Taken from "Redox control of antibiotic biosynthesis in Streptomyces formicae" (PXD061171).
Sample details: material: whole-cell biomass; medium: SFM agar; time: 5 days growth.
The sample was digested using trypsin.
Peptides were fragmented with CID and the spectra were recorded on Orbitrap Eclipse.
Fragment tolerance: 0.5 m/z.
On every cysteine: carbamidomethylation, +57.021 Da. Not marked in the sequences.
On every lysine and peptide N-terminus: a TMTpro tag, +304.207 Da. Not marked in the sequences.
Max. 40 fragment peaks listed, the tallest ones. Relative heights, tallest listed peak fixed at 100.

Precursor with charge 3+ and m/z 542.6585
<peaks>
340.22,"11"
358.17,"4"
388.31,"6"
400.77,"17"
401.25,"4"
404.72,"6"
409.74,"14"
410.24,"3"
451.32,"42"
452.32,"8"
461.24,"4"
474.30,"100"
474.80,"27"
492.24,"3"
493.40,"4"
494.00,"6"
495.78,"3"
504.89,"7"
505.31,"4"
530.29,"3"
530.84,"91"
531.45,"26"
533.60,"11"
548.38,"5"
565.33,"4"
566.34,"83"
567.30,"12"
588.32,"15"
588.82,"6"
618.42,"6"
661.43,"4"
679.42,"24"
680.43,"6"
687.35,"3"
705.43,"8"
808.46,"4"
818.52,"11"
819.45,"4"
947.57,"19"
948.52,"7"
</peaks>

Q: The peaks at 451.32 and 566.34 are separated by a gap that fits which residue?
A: The residue matching the gap of 115.02 is aspartate (D), residue mass 115.03.

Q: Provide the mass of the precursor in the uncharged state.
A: Computed: 1624.954 Da. Method: (m/z − 1.00728) × 3.

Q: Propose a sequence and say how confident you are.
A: AEISLELDK
Match confidence: 99%

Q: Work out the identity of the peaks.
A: 451.32 -> y1 | 566.34 -> y2 | 679.42 -> y3 | 340.22 -> y3++ | 808.46 -> y4 | 404.72 -> y4++ | 461.24 -> y5++ | 504.89 -> y6++ | 505.31 -> b2 | 618.42 -> b3 | 705.43 -> b4 | 818.52 -> b5 | 409.74 -> b5++ | 947.57 -> b6 | 474.30 -> b6++ | 530.84 -> b7++ | 588.32 -> b8++ | 548.38 -> y2-H2O | 661.43 -> y3-H2O | 400.77 -> b5-H2O++ | 567.30 -> y2 isotope | 680.43 -> y3 isotope | 819.45 -> b5 isotope | 948.52 -> b6 isotope

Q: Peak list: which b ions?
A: b2, b3, b4, b5, b6, b7 and b8.

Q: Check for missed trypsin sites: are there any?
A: No missed sites.

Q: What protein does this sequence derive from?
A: Glutamine synthetase (KY5_2186, A0A291Q6Z0), residues 192 to 200.

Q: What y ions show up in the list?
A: y1, y2, y3, y4, y5 and y6.